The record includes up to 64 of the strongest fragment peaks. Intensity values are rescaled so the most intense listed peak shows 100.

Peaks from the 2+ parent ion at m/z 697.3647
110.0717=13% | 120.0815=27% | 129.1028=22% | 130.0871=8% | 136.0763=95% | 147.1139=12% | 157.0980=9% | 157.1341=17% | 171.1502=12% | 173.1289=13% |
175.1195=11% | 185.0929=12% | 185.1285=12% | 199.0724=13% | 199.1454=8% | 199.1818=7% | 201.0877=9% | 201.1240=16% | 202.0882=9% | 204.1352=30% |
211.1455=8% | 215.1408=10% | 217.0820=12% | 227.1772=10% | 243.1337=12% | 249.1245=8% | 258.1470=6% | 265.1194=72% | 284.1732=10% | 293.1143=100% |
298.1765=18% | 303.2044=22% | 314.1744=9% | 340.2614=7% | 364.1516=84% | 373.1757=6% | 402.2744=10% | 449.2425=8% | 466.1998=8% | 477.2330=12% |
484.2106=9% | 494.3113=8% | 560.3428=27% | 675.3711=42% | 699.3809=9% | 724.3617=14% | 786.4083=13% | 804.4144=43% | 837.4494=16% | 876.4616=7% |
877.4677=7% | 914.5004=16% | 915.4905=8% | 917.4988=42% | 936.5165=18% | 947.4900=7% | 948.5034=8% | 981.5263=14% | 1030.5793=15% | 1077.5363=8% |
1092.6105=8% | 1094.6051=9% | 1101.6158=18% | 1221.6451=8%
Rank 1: YEALLEN(+0.98)GTVVGK
ID confidence: 0.99
Next best: none close
Modifications: deamidation on N7
Molecular formula: C62H100N14O22
Precursor error: +0.9 ppm
Bond coverage: 10 of 12
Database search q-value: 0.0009
Stretches of unproven order: Y1-E2, G8-T9
Marked peaks:
110.0717=13% "?" | 120.0815=27% "?" | 129.1028=22% "y1-H2O+" | 130.0871=8% "y1-NH3+" | 136.0763=95% "imm(Y)" | 147.1139=12% "y1+" | 157.0980=9% "internal-VG" | 157.1341=17% "internal-AL-CO" | 171.1502=12% "internal-VV-CO" | 173.1289=13% "internal-TV-CO" |
175.1195=11% "?" | 185.0929=12% "?" | 185.1285=12% "internal-AL" | 199.0724=13% "?" | 199.1454=8% "internal-VV" | 199.1818=7% "internal-LL-CO" | 201.0877=9% "internal-EA" | 201.1240=16% "internal-TV" | 202.0882=9% "?" | 204.1352=30% "y2+" |
211.1455=8% "?" | 215.1408=10% "internal-LE-CO" | 217.0820=12% "?" | 227.1772=10% "internal-LL" | 243.1337=12% "internal-LE" | 249.1245=8% "?" | 258.1470=6% "internal-GTV" | 265.1194=72% "a2+" | 284.1732=10% "?" | 293.1143=100% "b2+" |
298.1765=18% "?" | 303.2044=22% "y3+" | 314.1744=9% "internal-EAL" | 340.2614=7% "?" | 364.1516=84% "b3+" | 373.1757=6% "internal-N(+0.98)GTV" | 402.2744=10% "y4+" | 449.2425=8% "a4+" | 466.1998=8% "?" | 477.2330=12% "b4+" |
484.2106=9% "?" | 494.3113=8% "?" | 560.3428=27% "y6+" | 675.3711=42% "y7+" | 699.3809=9% "?" | 724.3617=14% "?" | 786.4083=13% "y8-H2O+" | 804.4144=43% "y8+" | 837.4494=16% "?" | 876.4616=7% "?" |
877.4677=7% "?" | 914.5004=16% "?" | 915.4905=8% "?" | 917.4988=42% "y9+" | 936.5165=18% "?" | 947.4900=7% "?" | 948.5034=8% "?" | 981.5263=14% "?" | 1030.5793=15% "y10+" | 1077.5363=8% "?" |
1092.6105=8% "?" | 1094.6051=9% "?" | 1101.6158=18% "y11+" | 1221.6451=8% "?"

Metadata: Protease for the digest: trypsin. Fragmentation: HCD.